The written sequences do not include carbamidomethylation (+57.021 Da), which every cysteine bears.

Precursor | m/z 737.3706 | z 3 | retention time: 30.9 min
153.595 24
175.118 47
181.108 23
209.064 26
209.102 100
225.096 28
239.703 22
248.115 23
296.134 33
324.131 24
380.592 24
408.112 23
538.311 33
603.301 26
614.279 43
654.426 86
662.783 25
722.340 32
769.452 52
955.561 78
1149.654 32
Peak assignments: 175.118: y1, 181.108: a2, 209.102: b2, 225.096: internal SH, 296.134: b3, 603.301: b6, 654.426: y6, 662.783: b15-H2O 2+, 769.452: y7, 955.561: y9
Likeliest peptide: HASHAVGAGSADGHSVDAPVLVR
Certainty: 90%
Alternatives: none
Modified residues: none
Calculated mass: 2209.0988 Da
Precursor error: -4.0 ppm
Share of listed intensity explained: 62%
Bonds covered: 7 of 22
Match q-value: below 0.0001
Protein: ABC transporter, ATP-binding protein NrtD (NITMOv2_1273, A0A0K2G9Q5)
Protein positions: 257-279
Observed mass: 2209.090 Da
Order taken from the database: H1-A2, H4-V6, G7-H14, S15-V16, A18-V22

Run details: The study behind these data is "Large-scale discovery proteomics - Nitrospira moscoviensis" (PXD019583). Species: Nitrospira moscoviensis. Enzyme used for proteolysis: trypsin. The mass spectrometer was Q Exactive.